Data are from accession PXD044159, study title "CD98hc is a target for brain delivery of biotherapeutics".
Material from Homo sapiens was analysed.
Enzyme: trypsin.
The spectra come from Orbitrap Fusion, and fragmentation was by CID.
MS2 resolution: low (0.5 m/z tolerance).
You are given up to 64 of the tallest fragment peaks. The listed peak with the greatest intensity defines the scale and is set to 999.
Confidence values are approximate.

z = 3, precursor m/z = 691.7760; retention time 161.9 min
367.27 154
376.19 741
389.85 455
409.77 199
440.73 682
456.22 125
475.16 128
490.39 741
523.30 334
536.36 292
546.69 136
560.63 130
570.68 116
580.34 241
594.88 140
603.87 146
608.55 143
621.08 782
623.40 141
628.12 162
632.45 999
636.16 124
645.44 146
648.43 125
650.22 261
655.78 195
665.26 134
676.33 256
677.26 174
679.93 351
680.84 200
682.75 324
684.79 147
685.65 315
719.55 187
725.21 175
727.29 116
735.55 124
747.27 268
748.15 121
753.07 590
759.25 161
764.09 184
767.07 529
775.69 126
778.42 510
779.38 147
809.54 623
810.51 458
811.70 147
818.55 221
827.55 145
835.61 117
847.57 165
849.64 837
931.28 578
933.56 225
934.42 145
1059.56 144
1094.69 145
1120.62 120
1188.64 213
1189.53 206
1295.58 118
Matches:
  VISGVLQLGNIVFK(+229.16)K(+229.16): 0.99
Calculated mass: 2072.3127 Da | Cleavages seen: 9 of 14 | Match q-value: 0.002 | Taxon: Homo sapiens | Observed mass: 2072.306 Da | Stretches of unproven order: V1-I2, S3-V5, Q7-L8, N10-I11
Interpreted peaks: 632.45 y7^2+ | 849.64 b14^2+ | 621.08 y13^3+ | 376.19 y1 | 490.39 y4^2+ | 440.73 y3^2+ | 809.54 y10^2+ | 753.07 y9^2+ | 931.28 y13^2+ | 367.27 y2^2+ | 603.87 y6^2+ | 1094.69 b11 | 456.22 b5